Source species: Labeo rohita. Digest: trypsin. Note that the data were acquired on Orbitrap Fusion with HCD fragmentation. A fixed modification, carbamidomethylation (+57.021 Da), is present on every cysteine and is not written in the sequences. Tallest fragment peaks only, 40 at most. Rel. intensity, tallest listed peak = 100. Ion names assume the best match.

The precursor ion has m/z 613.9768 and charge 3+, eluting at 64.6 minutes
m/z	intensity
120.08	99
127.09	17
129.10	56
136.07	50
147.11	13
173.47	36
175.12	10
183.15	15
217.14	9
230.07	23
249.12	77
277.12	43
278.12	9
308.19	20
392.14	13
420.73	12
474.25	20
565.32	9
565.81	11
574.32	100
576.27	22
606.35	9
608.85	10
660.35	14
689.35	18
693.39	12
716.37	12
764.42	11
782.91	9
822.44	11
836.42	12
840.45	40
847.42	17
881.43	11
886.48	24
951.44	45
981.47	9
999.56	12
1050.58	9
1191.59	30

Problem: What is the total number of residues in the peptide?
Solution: Number of residues: 16.

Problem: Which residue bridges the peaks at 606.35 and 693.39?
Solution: Between the peaks lies a gap of 87.04, matching serine (S), for which the residue mass is 87.03.

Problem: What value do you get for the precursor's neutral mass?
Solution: Mass (neutral) 1838.909 Da, computed as (m/z − 1.00728) × 3.

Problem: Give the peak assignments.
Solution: F immonium 120.08; y1-H2O 129.10; y1 147.11; a2 249.12; b2 277.12; y5 606.35; y12^2+ 660.35; y6 693.39; y7 764.42; b7 847.42; y11 1191.59

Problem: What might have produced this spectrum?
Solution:
#1 FEMIKPTDNASVNFVK, good

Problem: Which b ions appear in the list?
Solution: b2 and b7.

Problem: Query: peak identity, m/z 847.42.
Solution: m/z 847.42 corresponds to b7, i.e. the first 7 residues (FEMIKPT), charge 1+.